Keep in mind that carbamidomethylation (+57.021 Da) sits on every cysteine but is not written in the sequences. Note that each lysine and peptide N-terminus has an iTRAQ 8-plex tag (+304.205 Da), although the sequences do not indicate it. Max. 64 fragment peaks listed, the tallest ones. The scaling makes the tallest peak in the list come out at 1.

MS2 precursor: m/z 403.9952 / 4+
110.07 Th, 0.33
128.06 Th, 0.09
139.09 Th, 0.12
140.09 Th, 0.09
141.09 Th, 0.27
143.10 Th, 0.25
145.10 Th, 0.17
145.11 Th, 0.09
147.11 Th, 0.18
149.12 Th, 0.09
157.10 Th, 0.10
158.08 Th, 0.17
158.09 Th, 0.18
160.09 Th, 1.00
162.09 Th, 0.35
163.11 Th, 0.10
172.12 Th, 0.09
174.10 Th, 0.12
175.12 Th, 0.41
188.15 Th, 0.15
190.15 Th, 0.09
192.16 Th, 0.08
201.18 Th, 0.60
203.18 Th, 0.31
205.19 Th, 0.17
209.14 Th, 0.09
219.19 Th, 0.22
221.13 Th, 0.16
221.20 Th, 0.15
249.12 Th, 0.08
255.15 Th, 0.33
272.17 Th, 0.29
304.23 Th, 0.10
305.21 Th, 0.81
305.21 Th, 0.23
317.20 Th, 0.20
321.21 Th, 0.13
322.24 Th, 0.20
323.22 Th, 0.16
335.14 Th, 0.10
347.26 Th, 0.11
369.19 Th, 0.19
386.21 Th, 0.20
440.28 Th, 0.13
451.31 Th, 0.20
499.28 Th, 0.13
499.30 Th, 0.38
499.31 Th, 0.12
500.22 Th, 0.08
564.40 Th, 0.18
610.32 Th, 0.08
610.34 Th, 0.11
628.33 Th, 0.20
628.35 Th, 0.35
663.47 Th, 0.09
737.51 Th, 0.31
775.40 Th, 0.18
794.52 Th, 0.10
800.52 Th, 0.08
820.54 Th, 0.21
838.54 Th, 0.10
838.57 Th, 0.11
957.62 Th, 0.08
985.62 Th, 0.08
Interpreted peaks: {"y1 +R": 175.12, "y2 +P": 272.17, "y3 +N": 386.21, "y4 +I": 499.30, "y5 +E": 628.35, "y6 +F": 775.40, "b1 +K": 737.51, "b2 +T": 838.57, "b3 +F": 985.62, "y1-NH3": 158.09, "y2-NH3": 255.15, "y3-NH3": 369.19, "y5-H2O": 610.32, "b2-H2O": 820.54, "a3": 957.62, "intact tag": 305.21}
Best hit: KTFEINPR - 99%
Mods: only the fixed ones
Chemical formula: C59[13C]14H121N19[15N]2O19
Theoretical neutral mass: 1611.9558 Da
Precursor mass error: -2.5 ppm
Matched intensity: 29%
Bonds covered: 7 of 7
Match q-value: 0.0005
Protein's organism: Mus musculus
Order not shown by the fragments: none

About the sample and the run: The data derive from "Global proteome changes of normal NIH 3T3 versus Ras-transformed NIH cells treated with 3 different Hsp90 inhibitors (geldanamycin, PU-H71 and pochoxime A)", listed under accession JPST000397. Source species: Mus musculus. Conditions of this sample: material: cultured fibroblast cells; time: 24 h treatment; medium: DMEM with 10% fetal bovine serum; mixed in run: normal NIH-3T3 and Ras-transformed NIH-3T3 cells treated with vehicle (DMSO), geldanamycin, PU-H71 or pochoxime A. The protein sample was treated with trypsin for digestion. Tandem mass spectra were obtained on TripleTOF 5600.